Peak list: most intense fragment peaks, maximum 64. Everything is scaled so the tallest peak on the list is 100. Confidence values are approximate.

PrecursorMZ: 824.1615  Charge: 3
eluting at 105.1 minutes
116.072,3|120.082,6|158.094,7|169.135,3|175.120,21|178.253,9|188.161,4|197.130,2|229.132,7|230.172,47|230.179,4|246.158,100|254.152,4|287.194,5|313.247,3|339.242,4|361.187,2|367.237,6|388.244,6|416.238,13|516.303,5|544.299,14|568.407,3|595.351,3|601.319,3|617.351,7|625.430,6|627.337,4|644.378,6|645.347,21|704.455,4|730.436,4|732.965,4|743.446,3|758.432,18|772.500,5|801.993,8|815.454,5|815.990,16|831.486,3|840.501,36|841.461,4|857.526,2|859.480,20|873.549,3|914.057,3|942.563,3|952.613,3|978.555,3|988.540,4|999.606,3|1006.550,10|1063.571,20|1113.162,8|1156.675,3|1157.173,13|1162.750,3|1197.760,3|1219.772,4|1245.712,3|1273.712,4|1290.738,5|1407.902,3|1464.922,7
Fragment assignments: 175.120 [y1 +R], 246.158 [y2 +A], 361.187 [y3 +D], 644.378 [y6 +GLI], 743.446 [y7 +V], 840.501 [y8 +P], 1197.760 [y9 +K[+229.1629]], 1407.902 [y11 +PL], 704.455 [y11++], 1464.922 [y12 +G], 732.965 [y12++], 287.194 [b1 +[+229.1629]-G], 416.238 [b2 +E], 544.299 [b3 +Q], 645.347 [b4 +T], 758.432 [b5 +L], 859.480 [b6 +T], 1006.550 [b7 +F], 1063.571 [b8 +G], 1273.712 [b10 +PL], 815.990 [b11++ +K[+229.1629]], 914.057 [b13++ +PV], 942.563 [b14++ +G], 1113.162 [b17++ +LID], 158.094 [y1-NH3], 229.132 [y2-NH3], 627.337 [b4-H2O], 841.461 [b6-H2O], 988.540 [b7-H2O], 388.244 [a2], 516.303 [a3], 617.351 [a4], 730.436 [a5], 831.486 [a6], 978.555 [a7], 1245.712 [a10], 169.135 [int. PV-CO], 197.130 [int. PV], 254.152 [int. PVG], 367.237 [int. PVGL], 568.407 [int. PLK[+229.1629]], 595.351 [int. PVGLID], 625.430 [int. GPLK[+229.1629]], 120.082 [imm F], 230.172 [cleaved tag]
Top hit: [+229.1629]-GEQTLTFGPLK[+229.1629]PVGLIDAR
Reliability: high
Modifications: a TMT 6/10/11-plex tag on the N-terminus and a TMT 6/10/11-plex tag on K11
Formula: C107[13C]8H190N26[15N]2O31
Mass error: +10.8 ppm
Bonds covered: 16 of 18
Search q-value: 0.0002
Observed mass: 2469.463 Da
Order not fixed by the main ion series: P9-L10

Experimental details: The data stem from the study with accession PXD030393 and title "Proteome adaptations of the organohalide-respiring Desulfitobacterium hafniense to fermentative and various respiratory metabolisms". Species sampled: Desulfitobacterium hafniense DCB-2. The sample: strain: DCB-2; material: cells; extract: OFF-Gel peptide fraction; fraction: 07. Protease: trypsin. Precursors were fragmented using HCD; instrument: Orbitrap Fusion Lumos.